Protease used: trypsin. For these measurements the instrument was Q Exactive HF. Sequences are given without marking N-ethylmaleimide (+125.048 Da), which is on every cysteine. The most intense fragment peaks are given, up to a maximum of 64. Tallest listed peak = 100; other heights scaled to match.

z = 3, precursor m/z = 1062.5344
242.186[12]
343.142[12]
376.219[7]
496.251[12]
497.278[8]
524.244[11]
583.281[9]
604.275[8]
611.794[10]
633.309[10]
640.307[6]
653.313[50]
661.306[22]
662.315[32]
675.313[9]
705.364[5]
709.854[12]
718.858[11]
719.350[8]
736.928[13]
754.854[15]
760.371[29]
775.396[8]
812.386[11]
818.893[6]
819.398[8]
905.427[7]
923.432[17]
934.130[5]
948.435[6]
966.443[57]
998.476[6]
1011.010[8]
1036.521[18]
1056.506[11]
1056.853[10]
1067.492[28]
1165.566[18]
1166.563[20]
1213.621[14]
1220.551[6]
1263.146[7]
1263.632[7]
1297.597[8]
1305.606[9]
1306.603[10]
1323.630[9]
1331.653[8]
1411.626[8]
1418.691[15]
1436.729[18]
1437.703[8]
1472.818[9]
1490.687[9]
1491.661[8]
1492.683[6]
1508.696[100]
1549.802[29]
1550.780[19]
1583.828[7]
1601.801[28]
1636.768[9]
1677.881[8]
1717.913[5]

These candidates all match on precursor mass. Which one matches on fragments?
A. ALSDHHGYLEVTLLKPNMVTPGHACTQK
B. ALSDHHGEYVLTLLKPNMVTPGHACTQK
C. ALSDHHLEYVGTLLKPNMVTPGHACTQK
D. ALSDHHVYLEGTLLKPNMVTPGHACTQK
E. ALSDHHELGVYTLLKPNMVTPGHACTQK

Answer D: ALSDHHVYLEGTLLKPNMVTPGHACTQK. Match counts for b and y ions: 25 for A, 25 for B, 28 for C, 32 for D and 25 for E.

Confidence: 99%
Assigned peaks:
- 1508.696: y13+
- 966.443: y8+
- 653.313: b12-H2O++
- 662.315: b12++
- 760.371: b7+
- 1549.802: b14+
- 1067.492: y9+
- 661.306: b6+
- 1166.563: y10+
- 1165.566: b10+
- 1036.521: b9+
- 1436.729: b13+
- 923.432: b8+
- 754.854: y13++
- 1418.691: b13-H2O+
- 1213.621: y21++
- 709.854: b13-H2O++
- 496.251: a5+
- 343.142: int. PNM
- 242.186: int. LK
- 812.386: y6+
- 524.244: b5+
- 718.858: b13++
- 1306.603: b12-H2O+ 13C
- 633.309: a6+
- 611.794: b11++
- 1056.853: precursor-NH3+++
- 1323.630: b12+
- 583.281: b10++
- 1305.606: b12-H2O+
- 675.313: y5+
- 1490.687: y13-H2O+
- 1636.768: y14+
- 819.398: y14++ 13C
- 1411.626: y12+
- 604.275: y4+
- 775.396: b14++
- 1297.597: y11+
- 1491.661: y13-NH3+
- 1677.881: b15+
- 1331.653: y23++
- 1011.010: y18++
- 376.219: y3+
- 1263.146: y22++
- 905.427: b8-H2O+
- 640.307: y11-H2O++
- 948.435: y8-H2O+
- 818.893: y14++